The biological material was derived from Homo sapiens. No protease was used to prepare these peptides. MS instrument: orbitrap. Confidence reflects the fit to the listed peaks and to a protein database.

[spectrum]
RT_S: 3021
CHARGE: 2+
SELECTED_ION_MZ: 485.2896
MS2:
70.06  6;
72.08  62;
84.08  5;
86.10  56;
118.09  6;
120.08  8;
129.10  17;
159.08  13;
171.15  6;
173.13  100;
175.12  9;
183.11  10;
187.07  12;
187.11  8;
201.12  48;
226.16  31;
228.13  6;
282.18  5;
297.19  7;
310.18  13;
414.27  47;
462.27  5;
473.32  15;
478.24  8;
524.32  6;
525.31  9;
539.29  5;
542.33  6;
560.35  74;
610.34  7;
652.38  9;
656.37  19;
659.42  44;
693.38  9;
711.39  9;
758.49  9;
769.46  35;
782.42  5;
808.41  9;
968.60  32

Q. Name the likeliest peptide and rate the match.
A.
1. SLLNQPKAV 0.99

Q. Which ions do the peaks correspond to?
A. 118.09 (y1+), 414.27 (y4+), 542.33 (y5+), 656.37 (y6+), 769.46 (y7+), 201.12 (b2+), 525.31 (y5-NH3+), 183.11 (b2-H2O+), 539.29 (b5-NH3+), 173.13 (a2+), 226.16 (int. PK), 228.13 (int. LN), 297.19 (int. PKA), 70.06 (imm(P)), 72.08 (imm(V)), 84.08 (imm(K-NH3)), 86.10 (imm(L/I))

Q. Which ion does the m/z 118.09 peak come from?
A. m/z 118.09: y1+, the last residue (V), charge 1+.

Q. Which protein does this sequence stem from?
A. Claspin (CLSPN, Q9HAW4), residues 1254 to 1262.

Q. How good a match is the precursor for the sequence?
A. Calculated m/z: 485.2900; error: -0.9 ppm.

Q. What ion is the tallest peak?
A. It is a2+ at m/z 173.13: the first 2 residues (SL), charge 1+, minus CO.